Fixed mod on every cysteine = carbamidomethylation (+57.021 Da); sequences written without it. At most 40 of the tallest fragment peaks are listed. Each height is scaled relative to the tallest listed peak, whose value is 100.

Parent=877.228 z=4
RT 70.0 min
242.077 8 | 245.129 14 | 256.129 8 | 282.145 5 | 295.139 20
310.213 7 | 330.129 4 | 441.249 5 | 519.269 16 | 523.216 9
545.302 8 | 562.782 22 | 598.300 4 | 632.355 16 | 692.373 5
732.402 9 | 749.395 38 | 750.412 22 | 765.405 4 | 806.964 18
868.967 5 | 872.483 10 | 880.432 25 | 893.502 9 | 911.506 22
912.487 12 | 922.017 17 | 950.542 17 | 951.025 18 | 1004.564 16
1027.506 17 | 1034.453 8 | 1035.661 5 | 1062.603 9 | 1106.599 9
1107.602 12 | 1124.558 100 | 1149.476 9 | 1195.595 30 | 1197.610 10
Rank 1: SQFRLPFKPTTPVIMVGPGTGVAPFMGFIQER
How sure: good, 90%
Runners-up: none
Mods: none
Chemical formula: C163H253N41O41S2
Monoisotopic mass: 3504.8414 Da
Intensity explained: 70%
Taxon: Mus musculus
Measured neutral mass: 3504.883 Da
Order taken from the database: S1-R4, P6-K8, P9-V13, P18-G21, I29-R32
Ions assigned: 245.13: int PF, 256.13: int PGT, 310.21: int PVI, 519.27: b4, 545.30: y4, 562.78: y9²⁺, 598.30: y10²⁺, 632.36: b5, 692.37: y5, 749.40: y6, 750.41: b13²⁺, 806.96: b14²⁺, 872.48: b15²⁺, 880.43: y7, 922.02: b16²⁺, 950.54: b17²⁺, 1004.56: b8, 1027.51: y8, 1106.60: b21²⁺, 1124.56: y9, 1195.60: y10

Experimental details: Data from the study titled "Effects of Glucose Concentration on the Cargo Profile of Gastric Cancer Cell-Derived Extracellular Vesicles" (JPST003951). The specimen is from Mus musculus. The sample: strain: GAN-KP gastric cancer cells; material: extracellular vesicles from conditioned medium. Proteins were proteolysed with trypsin. Mass spectrometer used: Q Exactive.